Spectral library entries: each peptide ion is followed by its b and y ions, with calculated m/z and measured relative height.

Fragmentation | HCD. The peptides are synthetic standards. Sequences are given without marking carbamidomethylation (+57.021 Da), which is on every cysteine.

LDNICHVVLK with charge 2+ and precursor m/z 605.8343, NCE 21
491.779 100 (y8++) / 755.423 55 (y6) / 549.292 34 (y9++) / 147.113 26 (y1) / 951.472 24 (b8) /
1064.556 23 (b9) / 260.197 22 (y2) / 229.118 17 (b2) / 343.161 16 (b3) / 852.403 13 (b7) /
359.265 11 (y3) / 616.276 10 (b5) / 456.245 7 (b4) / 595.393 6 (y5) / 868.507 6 (y7) /
458.334 4 (y4) / 753.335 4 (b6) / 982.550 4 (y8)

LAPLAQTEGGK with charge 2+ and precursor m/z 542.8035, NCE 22
450.743 100 (y9++) / 900.479 8 (y9) / 185.128 4 (b2) / 690.342 4 (y7) / 486.261 2 (y10++) /
619.305 1 (y6) / 803.426 1 (y8)

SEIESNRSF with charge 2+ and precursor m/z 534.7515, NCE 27
739.337 100 (y6) / 852.421 80 (y7) / 217.082 78 (b2) / 610.294 71 (y5) / 426.714 23 (y7++) /
330.166 18 (b3) / 523.262 11 (y4) / 166.086 6 (y1) / 459.209 6 (b4) / 816.385 6 (b7) /
253.118 5 (y2) / 409.219 3 (y3) / 903.417 3 (b8) / 452.212 1 (b8++)